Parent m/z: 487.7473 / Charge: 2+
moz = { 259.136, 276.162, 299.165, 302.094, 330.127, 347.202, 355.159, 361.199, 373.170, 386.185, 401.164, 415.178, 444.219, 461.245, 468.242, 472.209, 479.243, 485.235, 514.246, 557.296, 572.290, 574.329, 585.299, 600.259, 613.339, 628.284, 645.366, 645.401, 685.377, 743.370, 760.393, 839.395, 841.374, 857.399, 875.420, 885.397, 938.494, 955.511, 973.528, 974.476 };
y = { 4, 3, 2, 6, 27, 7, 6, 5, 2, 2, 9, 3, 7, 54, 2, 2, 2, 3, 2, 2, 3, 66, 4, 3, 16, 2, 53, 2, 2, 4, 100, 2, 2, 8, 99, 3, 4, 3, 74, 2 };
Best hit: VDDALNATR (prob. 99%)
Modified residues: none
Formula: C39H67N13O16
Error: -2.9 ppm
Cleavages seen: 7 of 8
Organism: Caulobacter vibrioides
Measured neutral mass: 973.480 Da
Order not shown by the fragments: T8-R9
Peak identities:
- y2-NH3, 259.136
- y2, 276.162
- internal DDA, 302.094
- b3, 330.127
- y3, 347.202
- a4, 373.170
- b4, 401.164
- internal DDAL, 415.178
- y4-NH3, 444.219
- y4, 461.245
- b5, 514.246
- y5-NH3, 557.296
- y5, 574.329
- b6, 628.284
- y6, 645.366
- y7-NH3, 743.370
- y7, 760.393
- y8-H2O, 857.399
- y8, 875.420

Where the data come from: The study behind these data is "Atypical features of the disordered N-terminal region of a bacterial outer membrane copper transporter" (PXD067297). The sample material stems from Caulobacter vibrioides NA1000. The sample: strain: NA1000; medium: PYE. Proteins were subjected to digestion with trypsin. Acquisition was done on timsTOF Pro.